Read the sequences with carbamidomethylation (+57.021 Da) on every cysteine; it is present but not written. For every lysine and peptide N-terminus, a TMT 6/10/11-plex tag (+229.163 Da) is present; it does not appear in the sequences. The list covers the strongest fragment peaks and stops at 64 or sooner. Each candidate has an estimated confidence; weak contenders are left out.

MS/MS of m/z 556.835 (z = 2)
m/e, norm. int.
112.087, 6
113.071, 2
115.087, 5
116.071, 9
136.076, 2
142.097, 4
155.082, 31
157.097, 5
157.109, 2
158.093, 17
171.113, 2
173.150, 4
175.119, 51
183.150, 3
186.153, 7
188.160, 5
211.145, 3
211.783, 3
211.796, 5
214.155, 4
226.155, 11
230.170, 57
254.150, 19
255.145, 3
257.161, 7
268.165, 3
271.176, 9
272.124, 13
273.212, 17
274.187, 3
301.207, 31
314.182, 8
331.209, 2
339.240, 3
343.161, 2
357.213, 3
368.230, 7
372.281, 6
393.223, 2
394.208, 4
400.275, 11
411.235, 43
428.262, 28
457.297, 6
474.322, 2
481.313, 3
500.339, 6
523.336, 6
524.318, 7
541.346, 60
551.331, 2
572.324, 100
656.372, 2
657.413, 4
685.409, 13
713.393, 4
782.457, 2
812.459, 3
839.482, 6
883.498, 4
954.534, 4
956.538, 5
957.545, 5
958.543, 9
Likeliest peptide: AVGDIPGVR
Est. probability: 0.99
Modifications: only the fixed ones; Elemental formula: C46[13C]4H86N13[15N]O14; Monoisotopic mass: 1111.6552 Da; Intensity explained: 81%; From protein: Small ribosomal subunit protein uS12 (RPS23, P62266); Residues: 111-119; Measured neutral mass: 1111.655 Da; Order not shown by the fragments: none
Peak assignments:
immonium R-NH3: 112.087
int PG: 155.082
int VG: 157.097
y1-H2O: 157.109
y1-NH3: 158.093
y1: 175.119
int IP-CO: 183.150
int IP: 211.145
whole tag: 230.170
int PGV: 254.150
y2-NH3: 257.161
int IPG: 268.165
y5++: 271.176
int VGD: 272.124
a1: 273.212
y2: 274.187
b1: 301.207
y3-NH3: 314.182
y3: 331.209
a2: 372.281
b2: 400.275
y4-NH3: 411.235
y4: 428.262
b3: 457.297
y5-NH3: 524.318
y5: 541.346
b4: 572.324
y6: 656.372
a5: 657.413
b5: 685.409
y7: 713.393
b6: 782.457
y8: 812.459
b7: 839.482

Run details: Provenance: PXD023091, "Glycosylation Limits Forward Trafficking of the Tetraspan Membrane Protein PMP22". The sample was sourced from Homo sapiens. Conditions of this sample: strain: HEK293; material: cell lysate; treatment: anti-myc co-immunoprecipitation (PMP22 bait); extract: anti-myc immunoprecipitate; method: TMT 6-plex, MudPIT LC-MS/MS. The digest was prepared with trypsin. Fragmentation = HCD.